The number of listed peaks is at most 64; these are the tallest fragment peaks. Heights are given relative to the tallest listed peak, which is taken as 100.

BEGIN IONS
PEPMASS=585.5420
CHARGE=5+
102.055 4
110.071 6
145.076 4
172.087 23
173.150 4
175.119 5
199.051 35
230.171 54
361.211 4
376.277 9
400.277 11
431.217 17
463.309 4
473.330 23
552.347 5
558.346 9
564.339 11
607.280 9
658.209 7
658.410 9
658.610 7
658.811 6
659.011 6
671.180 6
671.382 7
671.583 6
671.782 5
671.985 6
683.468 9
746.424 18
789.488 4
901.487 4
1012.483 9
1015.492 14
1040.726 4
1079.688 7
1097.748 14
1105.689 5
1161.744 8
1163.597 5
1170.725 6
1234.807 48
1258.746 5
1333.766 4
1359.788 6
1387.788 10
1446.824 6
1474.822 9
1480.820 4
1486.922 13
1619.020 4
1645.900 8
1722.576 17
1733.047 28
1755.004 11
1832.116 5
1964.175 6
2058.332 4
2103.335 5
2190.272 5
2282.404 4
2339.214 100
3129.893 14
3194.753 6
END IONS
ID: (+229.16)-ARNFLVFQGAVESIAM(+15.99)K(+229.16)NPK(+229.16)
Match probability: 60%
Precursor neutral mass: 2922.674 Da
Identified fragments: 102.055: imm(E), 230.171: whole tag, 376.277: y1+, 473.330: y2+, 746.424: y9++, 1258.746: y7-NH3+, 1333.766: b10+, 1474.822: y9-NH3+

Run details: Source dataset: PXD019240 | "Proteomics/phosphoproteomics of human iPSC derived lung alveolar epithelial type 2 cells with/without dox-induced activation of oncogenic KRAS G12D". The sample was obtained from Homo sapiens. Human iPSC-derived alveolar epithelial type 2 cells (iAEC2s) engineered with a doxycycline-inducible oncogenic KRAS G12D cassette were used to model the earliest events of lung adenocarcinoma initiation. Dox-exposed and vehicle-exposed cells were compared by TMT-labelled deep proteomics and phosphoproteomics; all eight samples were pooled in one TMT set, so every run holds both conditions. The protease used was trypsin. Instrument: Q Exactive HF-X. Peaks come from MaxQuant's processed lists, in which most multiply charged fragments are given as 1+.